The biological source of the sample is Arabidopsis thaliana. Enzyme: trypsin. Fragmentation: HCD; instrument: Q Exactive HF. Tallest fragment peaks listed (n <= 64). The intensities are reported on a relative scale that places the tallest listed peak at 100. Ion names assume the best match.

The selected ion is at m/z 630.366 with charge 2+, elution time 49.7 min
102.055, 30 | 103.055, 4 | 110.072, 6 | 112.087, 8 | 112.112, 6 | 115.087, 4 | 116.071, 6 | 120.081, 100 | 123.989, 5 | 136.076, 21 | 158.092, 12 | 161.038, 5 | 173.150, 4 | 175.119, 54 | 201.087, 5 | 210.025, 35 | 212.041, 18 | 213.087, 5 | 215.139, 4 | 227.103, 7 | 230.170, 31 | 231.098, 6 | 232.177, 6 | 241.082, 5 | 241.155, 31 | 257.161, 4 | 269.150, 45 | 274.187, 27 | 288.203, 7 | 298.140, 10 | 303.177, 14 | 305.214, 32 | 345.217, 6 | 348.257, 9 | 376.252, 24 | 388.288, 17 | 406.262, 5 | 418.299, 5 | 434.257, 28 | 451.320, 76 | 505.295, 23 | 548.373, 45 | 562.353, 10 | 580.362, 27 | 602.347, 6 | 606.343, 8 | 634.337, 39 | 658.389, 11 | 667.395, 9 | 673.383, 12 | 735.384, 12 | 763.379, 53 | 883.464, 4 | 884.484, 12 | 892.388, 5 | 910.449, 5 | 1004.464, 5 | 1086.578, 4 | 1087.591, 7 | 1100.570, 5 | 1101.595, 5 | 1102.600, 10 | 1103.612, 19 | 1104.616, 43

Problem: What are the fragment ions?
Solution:
m/z 175.119: y1 +R
m/z 274.187: y2 +V
m/z 658.389: y6
m/z 884.484: y8 +PE
m/z 376.252: b1 +(tmtpro)-A
m/z 602.347: b3 +PE
m/z 673.383: b4 +A
m/z 158.092: y1-NH3
m/z 257.161: y2-NH3
m/z 348.257: a1
m/z 102.055: immonium E
m/z 112.087: immonium R-NH3
m/z 305.214: tag ion

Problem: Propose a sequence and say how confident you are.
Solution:
#1 (tmtpro)-APEALAEVR	98%

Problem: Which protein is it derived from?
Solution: Alpha-L-fucosidase 2 (FUC95A, Q8L7W8), residues 107 to 115 (shared; other genes: 3).